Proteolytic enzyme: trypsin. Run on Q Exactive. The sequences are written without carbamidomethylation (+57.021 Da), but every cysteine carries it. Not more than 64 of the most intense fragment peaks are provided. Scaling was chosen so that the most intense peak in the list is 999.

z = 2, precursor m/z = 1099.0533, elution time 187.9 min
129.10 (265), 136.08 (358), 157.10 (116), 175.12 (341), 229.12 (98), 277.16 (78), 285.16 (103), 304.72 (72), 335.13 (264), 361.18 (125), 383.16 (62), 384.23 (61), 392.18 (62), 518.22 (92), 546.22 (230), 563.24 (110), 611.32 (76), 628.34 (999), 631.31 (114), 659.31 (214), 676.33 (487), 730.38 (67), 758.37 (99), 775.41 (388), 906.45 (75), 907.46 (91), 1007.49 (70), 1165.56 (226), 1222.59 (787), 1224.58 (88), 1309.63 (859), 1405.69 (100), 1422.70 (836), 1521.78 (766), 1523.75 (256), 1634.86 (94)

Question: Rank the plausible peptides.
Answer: DLYGNIVLSGGTTMFPGIADR, confident

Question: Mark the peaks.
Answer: 628.34 [y6], 1309.63 [y13], 1422.70 [b14], 1222.59 [y12], 1521.78 [y15], 676.33 [b6], 775.41 [b7], 136.08 [immonium Y], 175.12 [y1], 335.13 [internal-YGN], 546.22 [b5-17], 1165.56 [y11], 659.31 [b6-17], 361.18 [y3], 563.24 [b5], 285.16 [internal-GNI], 1405.69 [b14-17], 758.37 [b7-17], 229.12 [b2], 1634.86 [y16], 277.16 [internal-LY], 611.32 [y6-17], 906.45 [y8], 1007.49 [y9], 392.18 [b3], 384.23 [internal-GNIV]

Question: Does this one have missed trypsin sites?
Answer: Zero missed sites.

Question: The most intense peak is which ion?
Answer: Ion: y6. m/z: 628.34. Corresponds to the last 6 residues (PGIADR), charge 1+.